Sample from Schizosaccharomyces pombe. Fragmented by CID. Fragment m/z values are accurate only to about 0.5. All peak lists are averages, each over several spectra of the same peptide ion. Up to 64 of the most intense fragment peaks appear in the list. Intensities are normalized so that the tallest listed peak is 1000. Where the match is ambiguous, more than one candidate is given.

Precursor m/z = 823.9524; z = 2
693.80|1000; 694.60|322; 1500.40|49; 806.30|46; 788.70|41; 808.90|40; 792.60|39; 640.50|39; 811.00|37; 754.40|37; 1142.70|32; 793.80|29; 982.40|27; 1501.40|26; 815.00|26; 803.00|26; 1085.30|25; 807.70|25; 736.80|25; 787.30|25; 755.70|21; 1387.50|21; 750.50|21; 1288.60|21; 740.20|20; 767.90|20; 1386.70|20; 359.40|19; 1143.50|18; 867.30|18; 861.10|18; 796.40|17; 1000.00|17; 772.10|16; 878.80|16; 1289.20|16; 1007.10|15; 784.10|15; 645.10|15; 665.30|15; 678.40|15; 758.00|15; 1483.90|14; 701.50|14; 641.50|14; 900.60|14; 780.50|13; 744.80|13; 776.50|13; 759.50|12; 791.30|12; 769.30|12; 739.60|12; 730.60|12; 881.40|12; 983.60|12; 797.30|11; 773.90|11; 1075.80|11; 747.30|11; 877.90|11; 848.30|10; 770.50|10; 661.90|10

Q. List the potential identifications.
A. FLPFC(cam)DLNPALLVK (prob. 99%)

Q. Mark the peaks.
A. y6 (640.50); y6 M+1 (641.50); y12^2 (693.80); y13^2 (750.50); y7 (754.40); precursor-H2O^2 (815.00); y9 (982.40); y9 M+1 (983.60); y10 (1142.70); y10 M+1 (1143.50); b11 (1288.60)

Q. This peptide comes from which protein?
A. NAD-capped RNA hydrolase (SPBC1778.03c, Q9Y7J0), residues 49 to 62.